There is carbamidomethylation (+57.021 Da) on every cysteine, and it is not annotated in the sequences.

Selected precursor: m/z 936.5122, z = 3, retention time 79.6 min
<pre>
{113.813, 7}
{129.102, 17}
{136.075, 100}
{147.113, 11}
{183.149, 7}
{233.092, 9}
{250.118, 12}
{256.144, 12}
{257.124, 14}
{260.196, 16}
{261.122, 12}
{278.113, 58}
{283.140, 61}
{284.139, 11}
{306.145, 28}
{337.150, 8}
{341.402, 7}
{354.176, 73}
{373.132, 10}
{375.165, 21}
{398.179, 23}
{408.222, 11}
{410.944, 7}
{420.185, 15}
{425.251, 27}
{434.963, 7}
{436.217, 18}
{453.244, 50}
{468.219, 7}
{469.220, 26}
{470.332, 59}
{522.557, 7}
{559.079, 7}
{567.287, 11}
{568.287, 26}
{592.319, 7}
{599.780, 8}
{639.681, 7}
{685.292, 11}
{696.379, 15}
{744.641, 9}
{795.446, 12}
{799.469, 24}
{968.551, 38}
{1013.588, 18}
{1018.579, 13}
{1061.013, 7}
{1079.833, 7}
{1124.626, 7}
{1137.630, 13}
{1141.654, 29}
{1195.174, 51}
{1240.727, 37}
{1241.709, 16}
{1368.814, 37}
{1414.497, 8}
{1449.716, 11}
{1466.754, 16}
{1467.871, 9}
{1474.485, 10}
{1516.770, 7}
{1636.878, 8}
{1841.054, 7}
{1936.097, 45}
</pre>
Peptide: AAYNPGQAVPWNAVKVQTLSNQPLLK (confidence 90%)
Modifications: none | Formula: C128H203N35O36 | Calculated mass: 2806.5130 Da | Precursor error: +0.6 ppm | Explained intensity: 64% | Backbone bonds with an ion: 12 of 25 | From protein: Cell cycle and apoptosis regulator protein 2 (CCAR2, Q8N163) | Residues: 98-123 | Taxon: Homo sapiens | Precursor neutral mass: 2806.515 Da | Order not fixed by the main ion series: A1-Y3, P5-V9, P10-A13, T18-L19, S20-Q22, P23-L24
Fragment ions: 129.102: y1-H2O | 136.075: Y immonium | 147.113: y1 | 257.124: internal-GQA | 260.196: y2 | 283.140: internal-PGQ | 306.145: b3 | 354.176: internal-PGQA | 375.165: internal-YNP | 398.179: internal-PWN | 420.185: b4 | 453.244: internal-NQPL | 469.220: internal-PWNA | 470.332: y4 | 568.287: internal-PWNAV | 685.292: b7-NH3 | 696.379: internal-PWNAVK | 799.469: y7 | 968.551: y17^2+ | 1013.588: y9 | 1124.626: y10-NH3 | 1137.630: y21-NH3^2+ | 1141.654: y10 | 1240.727: y11 | 1368.814: y12 | 1467.871: y13 | 1936.097: y17

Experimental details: Sample source (organism): Homo sapiens. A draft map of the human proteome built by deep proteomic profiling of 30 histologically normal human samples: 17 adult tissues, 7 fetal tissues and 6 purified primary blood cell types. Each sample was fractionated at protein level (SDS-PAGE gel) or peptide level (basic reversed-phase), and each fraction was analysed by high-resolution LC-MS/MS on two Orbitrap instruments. The sample: clinical group: histologically normal; time: adult; material: gallbladder; extract: basic reversed-phase peptide fractionation; method: basic reversed-phase fractionation, LTQ Orbitrap Elite; fraction: 02. Digest: trypsin. Fragmentation used: HCD.